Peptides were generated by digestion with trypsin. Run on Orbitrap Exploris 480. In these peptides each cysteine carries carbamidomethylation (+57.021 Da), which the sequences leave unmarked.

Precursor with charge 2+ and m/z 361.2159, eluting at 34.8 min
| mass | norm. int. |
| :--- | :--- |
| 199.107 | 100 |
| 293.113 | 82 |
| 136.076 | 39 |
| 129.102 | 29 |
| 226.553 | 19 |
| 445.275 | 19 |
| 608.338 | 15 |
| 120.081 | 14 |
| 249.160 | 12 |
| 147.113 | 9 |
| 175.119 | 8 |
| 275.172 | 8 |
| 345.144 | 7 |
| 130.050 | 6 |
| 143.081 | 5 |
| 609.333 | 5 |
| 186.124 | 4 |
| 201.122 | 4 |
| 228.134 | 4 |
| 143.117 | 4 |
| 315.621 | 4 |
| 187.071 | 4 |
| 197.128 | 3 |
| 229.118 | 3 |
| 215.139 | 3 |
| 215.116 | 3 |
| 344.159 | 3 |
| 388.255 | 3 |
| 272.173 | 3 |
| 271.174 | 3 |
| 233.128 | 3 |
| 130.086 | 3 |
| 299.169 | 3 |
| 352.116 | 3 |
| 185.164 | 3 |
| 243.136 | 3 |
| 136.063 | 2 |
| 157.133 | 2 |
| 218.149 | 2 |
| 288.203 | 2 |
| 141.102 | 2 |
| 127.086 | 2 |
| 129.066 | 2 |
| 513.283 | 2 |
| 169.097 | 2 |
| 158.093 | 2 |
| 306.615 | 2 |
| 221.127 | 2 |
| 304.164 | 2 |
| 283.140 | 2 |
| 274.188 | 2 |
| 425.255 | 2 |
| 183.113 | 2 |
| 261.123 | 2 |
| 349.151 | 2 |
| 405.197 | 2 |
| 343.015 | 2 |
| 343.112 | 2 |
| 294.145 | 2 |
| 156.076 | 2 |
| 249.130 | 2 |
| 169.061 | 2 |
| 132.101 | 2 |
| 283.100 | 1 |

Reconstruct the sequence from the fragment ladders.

With a charge of 2+, the precursor at m/z 361.2159 amounts to 720.417 Da as a neutral molecule.

The y ladder begins at 19.018 (water plus a proton) and is read from the C-terminus:
y1 147.113: +128.095 = K
y2 218.149: +71.036 = A
y3 275.172: +57.023 = G
y4 388.255: +113.083 = L/I
y5 445.275: +57.020 = G
y6 608.338: +163.063 = Y
Intact peptide (MH+) less the final y ion: 113.09 = L/I

Record: peptide LYGIGAK, matched; mass 720.417 Da, calculated. The steps do not tell L from I, so the letters chosen there are not shown by the ladders.

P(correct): 99%
Fragment matches: 129.102 [y1-H2O], 130.086 [y1-NH3], 136.076 [immonium Y], 147.113 [y1], 201.122 [y2-NH3], 218.149 [y2], 228.134 [GIG internal], 249.160 [a2], 275.172 [y3], 299.169 [GIGA internal], 388.255 [y4], 445.275 [y5], 608.338 [y6]